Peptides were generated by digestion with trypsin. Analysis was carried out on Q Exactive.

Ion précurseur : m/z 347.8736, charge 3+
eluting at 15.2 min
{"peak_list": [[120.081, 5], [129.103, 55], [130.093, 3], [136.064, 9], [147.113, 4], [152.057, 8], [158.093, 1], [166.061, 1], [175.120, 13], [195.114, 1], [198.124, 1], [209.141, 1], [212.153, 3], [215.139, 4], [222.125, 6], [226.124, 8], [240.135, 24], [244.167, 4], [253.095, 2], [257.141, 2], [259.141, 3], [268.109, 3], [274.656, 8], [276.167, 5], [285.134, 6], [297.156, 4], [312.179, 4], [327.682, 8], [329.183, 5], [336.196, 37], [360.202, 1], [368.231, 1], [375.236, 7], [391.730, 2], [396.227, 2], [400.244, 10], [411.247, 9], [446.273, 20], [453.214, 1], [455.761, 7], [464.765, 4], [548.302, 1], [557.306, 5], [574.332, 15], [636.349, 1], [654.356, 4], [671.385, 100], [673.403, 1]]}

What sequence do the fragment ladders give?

Precursor (3+) at m/z 347.8736: neutral mass 1040.599 Da.

y-ion series, C-terminus onward, starting at 19.018 (water plus a proton):
y1 175.120: +156.102 = R
y2 276.167: +101.047 = T
y3 375.236: +99.069 = V
y4 446.273: +71.037 = A
y5 574.332: +128.059 = Q
y6 671.385: +97.053 = P
MH+ - last y ion: 370.22 = residues left unassigned

That gives [370.22 Da]PQAVTR; these steps do not settle the rest.

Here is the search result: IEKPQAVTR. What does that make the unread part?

The gap of 370.22 is IEK, calculated 370.222.
Total: 1040.598 Da calculated, 1040.599 Da from the precursor.

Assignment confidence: 99%
Peak assignments: 671.385 is y6; 336.196 is y6++; 446.273 is y4; 574.332 is y5; 175.120 is y1; 400.244 is y7++; 327.682 is y6-NH3++; 455.761 is y8-H2O++; 375.236 is y3; 557.306 is y5-NH3; 276.167 is y2; 464.765 is y8++; 297.156 is int. PQA; 215.139 is a2; 654.356 is y6-NH3; 259.141 is y2-NH3; 396.227 is int. PQAV; 391.730 is y7-NH3++; 158.093 is y1-NH3